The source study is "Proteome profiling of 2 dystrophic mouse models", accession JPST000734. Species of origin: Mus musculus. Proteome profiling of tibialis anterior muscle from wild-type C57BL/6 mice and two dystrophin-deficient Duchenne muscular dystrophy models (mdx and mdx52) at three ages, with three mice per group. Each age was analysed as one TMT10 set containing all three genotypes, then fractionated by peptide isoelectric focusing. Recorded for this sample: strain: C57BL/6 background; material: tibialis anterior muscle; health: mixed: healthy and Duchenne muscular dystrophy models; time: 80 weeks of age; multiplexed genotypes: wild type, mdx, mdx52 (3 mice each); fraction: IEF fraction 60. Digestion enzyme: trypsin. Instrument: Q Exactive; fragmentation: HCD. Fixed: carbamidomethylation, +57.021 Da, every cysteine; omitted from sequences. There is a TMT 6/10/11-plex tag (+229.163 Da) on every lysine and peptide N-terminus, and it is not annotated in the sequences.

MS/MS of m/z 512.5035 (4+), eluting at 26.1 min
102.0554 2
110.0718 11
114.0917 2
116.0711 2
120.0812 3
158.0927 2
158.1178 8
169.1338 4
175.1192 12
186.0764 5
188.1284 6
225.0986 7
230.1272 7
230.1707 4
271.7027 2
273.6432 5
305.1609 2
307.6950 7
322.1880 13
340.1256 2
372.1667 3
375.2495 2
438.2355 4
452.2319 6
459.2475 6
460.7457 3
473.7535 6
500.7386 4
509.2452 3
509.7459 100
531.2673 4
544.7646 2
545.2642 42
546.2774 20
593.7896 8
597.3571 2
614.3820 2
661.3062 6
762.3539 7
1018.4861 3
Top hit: LRDCEDAPVTDSHFR, secure
Precursor mass error: +2.8 ppm; Intensity explained: 84%; Bond coverage: 11 of 14; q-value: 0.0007; Source protein: Cartilage intermediate layer protein 2 (Cilp2, D3Z7H8); Residues: 890-904; Observed mass: 2045.985 Da
Peak annotations: 102.0554 E immonium, 110.0718 H immonium, 120.0812 F immonium, 158.0927 y1-NH3+, 175.1192 y1+, 225.0986 int. SH, 230.1272 y3++, 230.1707 whole tag, 273.6432 y4++, 305.1609 y2-NH3+, 307.6950 b3++, 322.1880 y2+, 340.1256 int. DSH, 372.1667 int. SHF, 452.2319 b5++, 459.2475 y3+, 500.7386 b6-H2O++, 509.7459 b6++, 545.2642 b7++, 546.2774 y4+, 593.7896 b8++, 597.3571 b3-NH3+, 614.3820 b3+, 661.3062 y5+, 762.3539 y6+, 1018.4861 b6+